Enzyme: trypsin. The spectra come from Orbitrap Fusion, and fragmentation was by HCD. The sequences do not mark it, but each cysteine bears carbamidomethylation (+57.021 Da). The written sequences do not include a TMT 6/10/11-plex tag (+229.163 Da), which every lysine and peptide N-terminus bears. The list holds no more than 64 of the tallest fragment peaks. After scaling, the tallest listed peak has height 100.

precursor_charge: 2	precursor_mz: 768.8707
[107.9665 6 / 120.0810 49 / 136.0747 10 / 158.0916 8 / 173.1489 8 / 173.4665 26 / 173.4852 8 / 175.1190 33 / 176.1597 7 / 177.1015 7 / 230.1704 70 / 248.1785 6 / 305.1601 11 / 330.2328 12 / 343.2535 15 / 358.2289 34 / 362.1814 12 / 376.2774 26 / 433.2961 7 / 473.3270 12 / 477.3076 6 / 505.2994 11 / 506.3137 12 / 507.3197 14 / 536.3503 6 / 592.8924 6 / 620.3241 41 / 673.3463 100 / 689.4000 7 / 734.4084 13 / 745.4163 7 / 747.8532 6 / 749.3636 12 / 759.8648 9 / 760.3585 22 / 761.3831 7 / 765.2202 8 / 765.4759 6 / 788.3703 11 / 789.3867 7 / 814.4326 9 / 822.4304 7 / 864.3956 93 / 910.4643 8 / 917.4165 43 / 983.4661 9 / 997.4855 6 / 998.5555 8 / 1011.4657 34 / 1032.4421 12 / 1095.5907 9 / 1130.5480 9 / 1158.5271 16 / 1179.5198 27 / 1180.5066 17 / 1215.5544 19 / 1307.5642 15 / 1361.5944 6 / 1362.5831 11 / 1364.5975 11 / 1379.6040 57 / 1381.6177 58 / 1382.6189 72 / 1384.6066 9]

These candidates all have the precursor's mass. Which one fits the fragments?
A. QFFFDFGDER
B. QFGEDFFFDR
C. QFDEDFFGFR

C, QFDEDFFGFR. How many b and y ions does each candidate match? 5 for A, 5 for B and 14 for C.

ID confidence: firm, 99%
Labelled peaks:
  120.0810 immonium F
  158.0916 y1-NH3
  175.1190 y1
  230.1704 tag ion
  305.1601 y2-NH3
  330.2328 a1
  358.2289 b1
  362.1814 y3-NH3
  477.3076 a2
  505.2994 b2
  620.3241 b3
  673.3463 y5
  749.3636 b4
  759.8648 parent-H2O²⁺
  760.3585 parent-NH3²⁺
  788.3703 y6
  864.3956 b5
  917.4165 y7
  983.4661 a6
  1011.4657 b6
  1032.4421 y8
  1158.5271 b7
  1179.5198 y9
  1215.5544 b8